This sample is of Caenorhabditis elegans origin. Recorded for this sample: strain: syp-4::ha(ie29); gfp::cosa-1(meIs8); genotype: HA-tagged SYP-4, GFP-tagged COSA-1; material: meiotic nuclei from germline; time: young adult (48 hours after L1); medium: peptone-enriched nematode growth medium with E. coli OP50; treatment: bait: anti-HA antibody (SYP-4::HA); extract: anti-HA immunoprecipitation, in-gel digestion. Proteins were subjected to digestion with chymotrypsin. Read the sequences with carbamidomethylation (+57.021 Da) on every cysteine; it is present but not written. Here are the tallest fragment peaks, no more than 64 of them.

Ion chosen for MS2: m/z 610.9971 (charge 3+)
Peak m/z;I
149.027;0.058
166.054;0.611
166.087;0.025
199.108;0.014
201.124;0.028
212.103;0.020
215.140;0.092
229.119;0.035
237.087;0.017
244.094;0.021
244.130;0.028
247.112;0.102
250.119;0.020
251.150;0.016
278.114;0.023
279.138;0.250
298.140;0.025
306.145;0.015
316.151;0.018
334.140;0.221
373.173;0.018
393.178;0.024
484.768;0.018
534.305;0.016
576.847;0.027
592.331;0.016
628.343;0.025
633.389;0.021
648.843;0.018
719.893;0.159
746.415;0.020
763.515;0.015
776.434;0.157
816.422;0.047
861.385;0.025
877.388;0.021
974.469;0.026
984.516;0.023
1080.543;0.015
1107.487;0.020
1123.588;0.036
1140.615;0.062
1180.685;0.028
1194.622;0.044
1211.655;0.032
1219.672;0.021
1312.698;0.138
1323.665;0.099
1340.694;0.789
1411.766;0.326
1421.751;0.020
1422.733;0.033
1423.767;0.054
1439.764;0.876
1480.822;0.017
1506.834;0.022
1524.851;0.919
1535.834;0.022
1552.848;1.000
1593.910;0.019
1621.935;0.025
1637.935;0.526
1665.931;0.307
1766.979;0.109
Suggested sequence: SGVEVRSTPARAEVIIM(ox) 0.99
PTMs: oxidation on M17; Monoisotopic mass: 1829.9669 Da; Error: +1.4 ppm; Cleavages seen: 11 of 16; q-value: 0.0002; Peptide ends: one end was not made by the enzyme
Identified fragments: 166.054 is y1; 199.108 is TP internal; 201.124 is VE-CO internal; 215.140 is y2-CH4SO; 229.119 is VE internal; 244.130 is b3; 279.138 is y2; 373.173 is b4; 628.343 is b6; 816.422 is b8; 984.516 is b10; 1123.588 is b11-NH3; 1140.615 is b11; 1194.622 is b12-NH3; 1211.655 is b12; 1312.698 is a13; 1323.665 is b13-NH3; 1340.694 is b13; 1411.766 is a14; 1421.751 is b14-H2O; 1422.733 is b14-NH3; 1439.764 is b14; 1524.851 is a15; 1535.834 is b15-NH3; 1552.848 is b15; 1637.935 is a16; 1665.931 is b16